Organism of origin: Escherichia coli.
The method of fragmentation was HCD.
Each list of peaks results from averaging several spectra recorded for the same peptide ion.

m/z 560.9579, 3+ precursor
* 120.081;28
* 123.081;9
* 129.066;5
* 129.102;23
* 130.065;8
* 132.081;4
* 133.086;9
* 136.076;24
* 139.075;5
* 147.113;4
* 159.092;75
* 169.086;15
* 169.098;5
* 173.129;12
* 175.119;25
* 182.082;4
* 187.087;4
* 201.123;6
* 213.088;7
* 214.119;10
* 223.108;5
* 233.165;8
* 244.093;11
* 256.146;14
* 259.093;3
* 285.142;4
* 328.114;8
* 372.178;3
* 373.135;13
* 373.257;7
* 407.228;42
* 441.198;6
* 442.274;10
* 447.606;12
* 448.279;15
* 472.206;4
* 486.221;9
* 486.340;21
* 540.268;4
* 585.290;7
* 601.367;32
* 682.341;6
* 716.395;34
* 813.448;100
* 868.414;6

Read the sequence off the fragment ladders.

The precursor ion (m/z 560.9579, charge 3+) has a neutral mass of 1679.852 Da.

y-ion series, C-terminus onward, starting at 19.018 (water plus a proton):
y1 175.119: +156.101 = R
y3 373.257: +198.138 = perhaps V + V
y4 486.340: +113.083 = L/I
y5 601.367: +115.027 = D
y6 716.395: +115.028 = D
y7 813.448: +97.053 = P
What remains between the final y ion and the whole peptide (MH+)? 867.41 = an open gap

With a proton (1.007) as the starting point, the b ladder from the N-terminus reads:
b2 214.119: +213.112 = a gap consistent with G + R, or N + V
b4 472.206: +258.087 = perhaps E + E
b5 585.290: +113.084 = L/I
b6 682.341: +97.051 = P
b7 868.414: +186.073 = W

Putting the steps together: <gap 213.112><gap 258.087>LPWPDDL<gap 198.138>R. This is not a full sequence. Leu and Ile weigh the same, so both are written L.

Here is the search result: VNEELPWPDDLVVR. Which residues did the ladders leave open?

VN accounts for the 213.112 gap (calc. 213.111).
EE accounts for the 258.087 gap (calc. 258.085).
VV accounts for the 198.138 gap (calc. 198.137).
Calculated mass 1679.852 Da; observed 1679.852 Da.

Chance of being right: 99%
Peak identities:
y1 175.119
y3 373.257
y4 486.340
y5 601.367
y6 716.395
y7 813.448
y7^2+ 407.228
b2 214.119
b4 472.206
b5 585.290
b6 682.341
b7 868.414
PD internal 213.088
NE internal 244.093
EE internal 259.093
PDD internal 328.114
EEL internal 372.178
NEE internal 373.135
PDDL internal 441.198
NEEL internal 486.221
PDDLV internal 540.268
imm W 159.092